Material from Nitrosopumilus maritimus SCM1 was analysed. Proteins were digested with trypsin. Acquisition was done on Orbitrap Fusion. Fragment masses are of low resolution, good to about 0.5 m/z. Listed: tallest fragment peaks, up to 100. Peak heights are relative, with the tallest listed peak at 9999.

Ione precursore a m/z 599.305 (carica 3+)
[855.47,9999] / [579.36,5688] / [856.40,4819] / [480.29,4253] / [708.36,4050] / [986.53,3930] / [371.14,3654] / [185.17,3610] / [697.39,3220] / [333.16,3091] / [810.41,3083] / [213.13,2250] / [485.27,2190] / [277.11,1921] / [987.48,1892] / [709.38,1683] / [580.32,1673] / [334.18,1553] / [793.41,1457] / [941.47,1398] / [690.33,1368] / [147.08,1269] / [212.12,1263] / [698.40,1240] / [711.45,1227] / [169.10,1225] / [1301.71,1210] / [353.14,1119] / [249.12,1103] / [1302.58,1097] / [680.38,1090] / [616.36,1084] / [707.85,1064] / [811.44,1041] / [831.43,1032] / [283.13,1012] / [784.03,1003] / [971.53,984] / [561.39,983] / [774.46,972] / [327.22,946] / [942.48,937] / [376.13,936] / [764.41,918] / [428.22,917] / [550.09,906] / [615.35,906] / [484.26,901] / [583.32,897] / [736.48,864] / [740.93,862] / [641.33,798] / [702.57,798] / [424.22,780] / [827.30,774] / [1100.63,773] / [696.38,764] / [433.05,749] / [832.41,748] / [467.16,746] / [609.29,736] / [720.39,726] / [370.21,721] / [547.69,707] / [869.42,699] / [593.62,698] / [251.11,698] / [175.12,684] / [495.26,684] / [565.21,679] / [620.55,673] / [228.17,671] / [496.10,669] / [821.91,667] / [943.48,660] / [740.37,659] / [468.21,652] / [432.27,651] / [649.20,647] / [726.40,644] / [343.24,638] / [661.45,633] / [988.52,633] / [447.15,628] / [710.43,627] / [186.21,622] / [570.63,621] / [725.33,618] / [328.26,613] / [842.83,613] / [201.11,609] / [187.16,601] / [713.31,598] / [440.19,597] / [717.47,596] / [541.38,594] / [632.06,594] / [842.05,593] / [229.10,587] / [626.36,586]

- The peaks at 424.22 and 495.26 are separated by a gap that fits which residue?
  It works out to 71.04, which fits alanine (A) (residue mass 71.04).

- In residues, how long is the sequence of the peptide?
  Peptide length = 16 residues.

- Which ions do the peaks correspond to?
  147.08 -> y1 +K, 333.16 -> y3 +GE, 480.29 -> y4 +F, 579.36 -> y5 +V, 708.36 -> y6 +E, 855.47 -> y7 +F, 428.22 -> y7++, 986.53 -> y8 +M, 550.09 -> y9++ +L, 1301.71 -> y11 +SD, 213.13 -> b2 +VI, 327.22 -> b3 +N, 424.22 -> b4 +P, 495.26 -> b5 +A, 697.39 -> b7 +SD, 810.41 -> b8 +L, 941.47 -> b9 +M, 609.29 -> b11++ +FE, 561.39 -> y5-H2O, 690.33 -> y6-H2O, 726.40 -> y13-H2O++, 680.38 -> b7-NH3, 793.41 -> b8-NH3, 185.17 -> a2, 580.32 -> y5 M+1, 698.40 -> b7 M+1, 709.38 -> y6 M+1, 811.44 -> b8 M+1, 856.40 -> y7 M+1, 942.48 -> b9 M+1, 987.48 -> y8 M+1, 1302.58 -> y11 M+1

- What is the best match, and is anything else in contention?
  #1 VINPASDLMFEVFGEK	0.99

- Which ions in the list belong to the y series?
  y1, y3, y4, y5, y6, y7, y8, y9 and y11.

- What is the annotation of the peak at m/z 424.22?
  m/z 424.22 is labelled b4, which refers to the first 4 residues (VINP), charge 1+.

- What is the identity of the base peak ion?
  The peak at m/z 855.47 is y7: the last 7 residues (FEVFGEK), charge 1+.

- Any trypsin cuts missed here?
  No.